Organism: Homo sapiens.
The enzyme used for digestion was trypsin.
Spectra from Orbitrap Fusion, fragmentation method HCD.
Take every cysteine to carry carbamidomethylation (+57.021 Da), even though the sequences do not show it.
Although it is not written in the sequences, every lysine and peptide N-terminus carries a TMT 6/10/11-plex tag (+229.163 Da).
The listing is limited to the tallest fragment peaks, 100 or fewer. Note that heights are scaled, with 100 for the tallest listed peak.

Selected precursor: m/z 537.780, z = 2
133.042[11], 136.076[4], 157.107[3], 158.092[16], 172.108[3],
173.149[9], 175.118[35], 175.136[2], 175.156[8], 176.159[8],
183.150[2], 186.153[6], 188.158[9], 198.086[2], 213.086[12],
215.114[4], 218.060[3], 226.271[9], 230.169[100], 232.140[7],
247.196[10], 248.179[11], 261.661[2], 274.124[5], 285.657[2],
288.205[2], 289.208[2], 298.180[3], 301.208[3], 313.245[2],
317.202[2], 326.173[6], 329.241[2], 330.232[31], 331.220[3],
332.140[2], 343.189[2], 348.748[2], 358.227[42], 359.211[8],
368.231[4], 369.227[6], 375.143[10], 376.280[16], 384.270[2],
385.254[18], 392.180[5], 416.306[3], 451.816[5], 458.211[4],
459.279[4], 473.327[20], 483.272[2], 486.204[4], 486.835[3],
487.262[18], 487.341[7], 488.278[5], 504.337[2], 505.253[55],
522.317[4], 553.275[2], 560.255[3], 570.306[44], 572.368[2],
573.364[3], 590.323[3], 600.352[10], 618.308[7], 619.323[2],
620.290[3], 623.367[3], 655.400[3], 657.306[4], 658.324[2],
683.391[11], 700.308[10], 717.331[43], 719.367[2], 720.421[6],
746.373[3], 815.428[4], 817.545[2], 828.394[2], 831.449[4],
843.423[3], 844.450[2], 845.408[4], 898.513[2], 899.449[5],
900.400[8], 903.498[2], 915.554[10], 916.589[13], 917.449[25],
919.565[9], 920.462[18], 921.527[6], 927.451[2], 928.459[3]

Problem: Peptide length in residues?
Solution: A total of 7 residues.

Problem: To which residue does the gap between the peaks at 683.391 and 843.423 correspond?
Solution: Observed 160.032, residue mass 160.031, matched to cysteine (C) with carbamidomethylation.

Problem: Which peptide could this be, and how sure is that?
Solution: QPDLCGR - 99%

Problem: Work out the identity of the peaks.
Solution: 133.042 imm C(cam); 157.107 y1-H2O; 158.092 y1-NH3; 175.118 y1; 215.114 y2-NH3; 230.169 tag ion; 232.140 y2; 326.173 int PDL; 330.232 a1; 358.227 b1; 375.143 y3-NH3; 486.204 int PDLC; 505.253 y4; 553.275 b3-NH3; 570.306 b3; 655.400 a4; 683.391 b4; 700.308 y6-NH3; 717.331 y6; 815.428 a5; 843.423 b5

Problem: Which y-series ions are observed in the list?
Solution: y1, y2, y4 and y6.